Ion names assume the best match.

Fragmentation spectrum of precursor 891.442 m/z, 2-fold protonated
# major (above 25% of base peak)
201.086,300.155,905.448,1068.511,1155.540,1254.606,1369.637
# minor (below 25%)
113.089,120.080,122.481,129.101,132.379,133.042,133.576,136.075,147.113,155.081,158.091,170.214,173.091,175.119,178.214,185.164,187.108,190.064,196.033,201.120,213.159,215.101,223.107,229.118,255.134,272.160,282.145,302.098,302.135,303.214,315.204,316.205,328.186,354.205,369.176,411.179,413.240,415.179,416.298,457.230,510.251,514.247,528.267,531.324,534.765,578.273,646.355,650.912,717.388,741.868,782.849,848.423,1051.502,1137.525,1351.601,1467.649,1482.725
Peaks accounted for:
- 136.075: immonium Y
- 158.091: y1-17
- 173.091: a2
- 175.119: y1
- 185.164: int. VI-28
- 187.108: int. VS
- 201.086: b2
- 213.159: int. VI
- 215.101: int. DV
- 229.118: int. EV
- 272.160: a3
- 282.145: b3-18
- 300.155: b3
- 302.098: int. ADD
- 302.135: int. DVS
- 303.214: y2
- 328.186: int. VID
- 413.240: b4
- 415.179: int. ADDL
- 416.298: y3
- 457.230: int. EVID
- 510.251: b5-18
- 528.267: b5
- 531.324: y4
- 534.765: y9^2
- 578.273: y10^2
- 646.355: y5
- 717.388: y6
- 741.868: y13^2
- 848.423: y7
- 905.448: y8
- 1068.511: y9
- 1137.525: y10-18
- 1155.540: y10
- 1254.606: y11
- 1369.637: y12
- 1482.725: y13
Rank 1: AEVIDVSYGMADDLKR, secure
Explained intensity: 91%; Bond coverage: 14 of 15; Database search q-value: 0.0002; Observed mass: 1780.869 Da; Residues the ladder does not order: A1-E2

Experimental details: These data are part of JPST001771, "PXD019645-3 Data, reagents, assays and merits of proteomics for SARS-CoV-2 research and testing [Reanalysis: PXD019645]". Conditions of this sample: material: cells. Digestion was done with trypsin. Which instrument? Orbitrap Fusion Lumos.